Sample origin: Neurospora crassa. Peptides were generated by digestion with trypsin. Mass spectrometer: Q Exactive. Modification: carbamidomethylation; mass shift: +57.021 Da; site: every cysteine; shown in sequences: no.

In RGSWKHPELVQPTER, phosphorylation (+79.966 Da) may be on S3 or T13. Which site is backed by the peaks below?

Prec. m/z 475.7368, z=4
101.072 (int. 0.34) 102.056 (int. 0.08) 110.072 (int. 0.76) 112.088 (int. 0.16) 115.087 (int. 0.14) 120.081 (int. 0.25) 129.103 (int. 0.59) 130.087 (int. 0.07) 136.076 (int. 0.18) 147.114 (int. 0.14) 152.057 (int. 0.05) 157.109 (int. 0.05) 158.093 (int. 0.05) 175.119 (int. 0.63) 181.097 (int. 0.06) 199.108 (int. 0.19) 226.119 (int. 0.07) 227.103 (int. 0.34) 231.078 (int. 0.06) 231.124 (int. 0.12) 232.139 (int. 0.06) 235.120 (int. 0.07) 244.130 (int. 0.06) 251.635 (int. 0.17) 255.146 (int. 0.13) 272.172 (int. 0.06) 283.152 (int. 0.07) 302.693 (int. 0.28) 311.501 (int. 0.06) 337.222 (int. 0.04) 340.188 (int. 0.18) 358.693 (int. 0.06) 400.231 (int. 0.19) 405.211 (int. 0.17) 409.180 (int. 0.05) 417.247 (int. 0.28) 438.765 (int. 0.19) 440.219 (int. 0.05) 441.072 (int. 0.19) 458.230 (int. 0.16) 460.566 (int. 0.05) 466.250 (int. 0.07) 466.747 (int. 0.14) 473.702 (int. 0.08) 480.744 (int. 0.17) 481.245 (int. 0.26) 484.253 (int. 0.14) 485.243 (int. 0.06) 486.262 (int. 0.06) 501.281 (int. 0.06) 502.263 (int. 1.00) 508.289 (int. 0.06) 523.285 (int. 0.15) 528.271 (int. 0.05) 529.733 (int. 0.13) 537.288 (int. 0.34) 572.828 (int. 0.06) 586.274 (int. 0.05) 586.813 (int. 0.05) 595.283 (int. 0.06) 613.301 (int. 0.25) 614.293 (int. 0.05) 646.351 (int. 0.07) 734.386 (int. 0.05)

Placement on S3 fits y4 2+ at 251.635, y3 at 405.211 and y4 at 502.263; placement on T13 does not. Modification site S3, peptide RGS[Phospho]WKHPELVQPTER.

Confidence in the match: 99%
Fragment matches: 101.072 [imm(Q)], 102.056 [imm(E)], 110.072 [imm(H)], 112.088 [imm(R-NH3)], 157.109 [y1-H2O], 158.093 [y1-NH3], 175.119 [y1], 181.097 [internal PT-H2O], 199.108 [internal PT], 226.119 [internal QP], 227.103 [internal PE], 235.120 [b4-H3PO4 2+], 251.635 [y4 2+], 283.152 [b3-H3PO4], 340.188 [internal PEL], 405.211 [y3], 480.744 [b8-H3PO4 2+], 484.253 [y4-H2O], 486.262 [y8 2+], 502.263 [y4], 529.733 [b8 2+], 537.288 [b9-H3PO4 2+], 586.274 [b9 2+], 613.301 [y5-NH3], 734.386 [b6-H3PO4]